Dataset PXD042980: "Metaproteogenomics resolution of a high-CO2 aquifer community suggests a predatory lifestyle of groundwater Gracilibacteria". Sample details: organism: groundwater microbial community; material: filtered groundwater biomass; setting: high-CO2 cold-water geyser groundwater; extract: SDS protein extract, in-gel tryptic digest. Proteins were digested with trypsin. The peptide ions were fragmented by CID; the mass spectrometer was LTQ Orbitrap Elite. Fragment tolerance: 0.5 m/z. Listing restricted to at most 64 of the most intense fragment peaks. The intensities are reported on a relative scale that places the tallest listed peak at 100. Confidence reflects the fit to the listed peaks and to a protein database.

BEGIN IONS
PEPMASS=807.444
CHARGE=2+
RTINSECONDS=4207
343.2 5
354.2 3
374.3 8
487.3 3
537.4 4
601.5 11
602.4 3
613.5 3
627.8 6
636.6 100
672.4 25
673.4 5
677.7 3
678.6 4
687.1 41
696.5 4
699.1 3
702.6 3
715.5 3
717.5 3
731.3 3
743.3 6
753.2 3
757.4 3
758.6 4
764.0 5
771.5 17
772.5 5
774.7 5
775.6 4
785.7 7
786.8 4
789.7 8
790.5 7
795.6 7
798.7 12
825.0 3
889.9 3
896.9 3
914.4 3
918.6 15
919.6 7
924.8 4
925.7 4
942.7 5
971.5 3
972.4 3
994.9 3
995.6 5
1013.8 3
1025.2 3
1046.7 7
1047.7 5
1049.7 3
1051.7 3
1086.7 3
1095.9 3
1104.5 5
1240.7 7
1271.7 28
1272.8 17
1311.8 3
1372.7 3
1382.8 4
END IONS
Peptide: AGLTPQQFVANIAAGR (confident, 99%)
Elemental formula: C71H116N22O21
Monoisotopic mass: 1612.8685 Da
Explained intensity: 69%
Cleavages seen: 11 of 15
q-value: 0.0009
Residues whose order the peaks leave open: A1-L3, P5-Q6, G15-R16
Peak annotations: 374.3 [y4], 487.3 [y5], 601.5 [y6], 672.4 [y7], 771.5 [y8], 918.6 [y9], 1046.7 [y10], 1271.7 [y12], 636.6 [y12++], 1372.7 [y13], 687.1 [y13++], 343.2 [b4], 696.5 [b7], 942.7 [b9], 1240.7 [b12], 1311.8 [b13], 1382.8 [b14], 995.6 [b10-H2O], 798.7 [precursor-H2O++], 602.4 [y6 M+1], 673.4 [y7 M+1], 772.5 [y8 M+1], 919.6 [y9 M+1], 1047.7 [y10 M+1], 1272.8 [y12 M+1]